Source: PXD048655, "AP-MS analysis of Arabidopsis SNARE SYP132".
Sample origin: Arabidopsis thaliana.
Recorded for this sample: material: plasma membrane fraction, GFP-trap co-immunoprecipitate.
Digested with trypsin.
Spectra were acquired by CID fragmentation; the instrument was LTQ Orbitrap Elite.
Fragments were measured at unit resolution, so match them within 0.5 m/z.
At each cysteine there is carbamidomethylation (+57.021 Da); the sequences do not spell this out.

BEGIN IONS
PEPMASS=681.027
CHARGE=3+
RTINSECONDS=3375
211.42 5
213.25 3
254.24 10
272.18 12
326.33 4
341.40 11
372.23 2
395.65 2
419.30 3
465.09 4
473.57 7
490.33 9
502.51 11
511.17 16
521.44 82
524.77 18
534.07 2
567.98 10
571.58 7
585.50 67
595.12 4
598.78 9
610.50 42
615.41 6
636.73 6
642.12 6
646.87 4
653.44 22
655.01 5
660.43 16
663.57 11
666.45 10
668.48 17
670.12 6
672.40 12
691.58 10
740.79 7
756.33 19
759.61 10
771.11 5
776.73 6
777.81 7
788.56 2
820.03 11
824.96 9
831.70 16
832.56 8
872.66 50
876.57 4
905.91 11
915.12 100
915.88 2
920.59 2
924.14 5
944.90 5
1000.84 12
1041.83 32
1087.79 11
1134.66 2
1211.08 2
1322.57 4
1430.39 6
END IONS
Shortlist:
#1 LVW[Trp->Kynurenin]EQVLKPLYGM[Oxidation]TTDK: strong, 90%
Mods: oxidation to kynurenine on W3 and oxidation on M13
Intensity explained: 58%
Observed mass: 2040.059 Da
Matched peaks:
* 213.25 = b_2
* 521.44 = y_9²⁺
* 585.50 = y_10²⁺
* 610.50 = y_15³⁺
* 642.12 = y_11²⁺
* 660.43 = b_5
* 668.48 = y_6
* 691.58 = y_12²⁺
* 759.61 = b_6
* 820.03 = y_14²⁺
* 831.70 = y_7 or b_14-NH3²⁺
* 872.66 = b_7
* 915.12 = y_15²⁺
* 1000.84 = b_8
* 1041.83 = y_9
* 1211.08 = b_10